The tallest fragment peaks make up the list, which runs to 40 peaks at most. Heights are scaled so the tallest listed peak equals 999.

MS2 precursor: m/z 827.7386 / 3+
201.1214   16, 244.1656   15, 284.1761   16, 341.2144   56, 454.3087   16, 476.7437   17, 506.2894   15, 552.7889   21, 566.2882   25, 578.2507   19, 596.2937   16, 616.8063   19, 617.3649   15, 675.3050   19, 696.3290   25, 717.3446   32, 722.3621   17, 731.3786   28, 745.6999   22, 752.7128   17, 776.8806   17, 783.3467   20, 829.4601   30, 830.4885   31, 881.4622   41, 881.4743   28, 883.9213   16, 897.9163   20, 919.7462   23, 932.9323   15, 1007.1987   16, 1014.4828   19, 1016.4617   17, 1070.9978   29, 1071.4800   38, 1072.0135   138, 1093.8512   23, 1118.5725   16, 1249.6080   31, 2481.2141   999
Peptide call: IDYRPVHSYTMSDDIAYIPPK - high
Formula: C113H169N27O34S | Error: -4.3 ppm | Cleavages seen: 9 of 20 | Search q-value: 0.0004 | Source protein: Succinate dehydrogenase flavoprotein subunit (CCNA_03642, A0A0H3CCQ9) | Protein positions: 571-591 | Precursor neutral mass: 2480.194 Da | Residues the ladder does not order: I1-H7, S8-Y9, S12-D13, D14-A16, P20-K21
Ion assignments:
y2 244.1656
y3 341.2144
y4 454.3087
y5 617.3649
y10 1118.5725
y11 1249.6080
b7 881.4622
b9++ 566.2882
b10++ 616.8063
b13++ 783.3467
b16++ 932.9323
b18++ 1070.9978
a2 201.1214
parent 2481.2141

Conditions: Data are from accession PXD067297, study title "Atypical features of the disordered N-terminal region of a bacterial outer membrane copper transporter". Biological source: Caulobacter vibrioides NA1000. Sample conditions: strain: NA1000; medium: PYE. The digestion used trypsin. Measurements were performed with timsTOF Pro as the instrument.